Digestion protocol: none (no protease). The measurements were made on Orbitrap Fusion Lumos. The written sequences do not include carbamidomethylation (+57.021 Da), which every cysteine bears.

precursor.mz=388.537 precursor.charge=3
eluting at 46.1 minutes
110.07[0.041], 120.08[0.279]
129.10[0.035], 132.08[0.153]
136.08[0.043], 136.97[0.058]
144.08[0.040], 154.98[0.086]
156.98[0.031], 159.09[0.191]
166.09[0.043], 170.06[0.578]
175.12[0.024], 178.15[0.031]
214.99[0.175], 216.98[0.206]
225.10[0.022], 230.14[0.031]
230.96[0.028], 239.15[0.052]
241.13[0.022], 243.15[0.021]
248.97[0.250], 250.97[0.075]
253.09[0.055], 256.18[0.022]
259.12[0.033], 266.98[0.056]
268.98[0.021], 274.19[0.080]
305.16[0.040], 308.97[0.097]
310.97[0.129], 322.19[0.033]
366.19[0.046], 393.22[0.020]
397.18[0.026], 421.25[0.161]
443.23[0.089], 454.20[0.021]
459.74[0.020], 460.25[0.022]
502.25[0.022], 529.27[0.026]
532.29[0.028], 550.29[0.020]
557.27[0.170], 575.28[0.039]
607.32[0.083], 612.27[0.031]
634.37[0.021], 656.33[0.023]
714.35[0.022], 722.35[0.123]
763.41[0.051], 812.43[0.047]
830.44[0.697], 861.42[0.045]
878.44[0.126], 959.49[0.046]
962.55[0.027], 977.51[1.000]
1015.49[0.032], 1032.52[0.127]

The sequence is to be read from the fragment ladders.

Precursor m/z 388.537 at 3+ works out to 1162.589 Da neutral mass.

From the C-terminus, the y series, with water plus one proton (19.018) as its origin:
y1 166.09: +147.07 = F
y2 322.19: +156.10 = R
y3 421.25: +99.06 = V
y4 550.29: +129.04 = E
y5 607.32: +57.03 = G
y6 722.35: +115.03 = D
y7 878.44: +156.09 = R
y8 977.51: +99.07 = V
Subtracting the last y ion from MH+: 186.09 = W

Matched to WVRDGEVRF, 1162.588 Da calc.

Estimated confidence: 99%
Peak assignments:
- 120.08: Imm-F
- 159.09: Imm-W
- 166.09: y1
- 305.16: y2-NH3
- 322.19: y2
- 421.25: y3
- 532.29: y4-H2O
- 550.29: y4
- 607.32: y5
- 722.35: y6
- 861.42: y7-NH3
- 878.44: y7
- 977.51: y8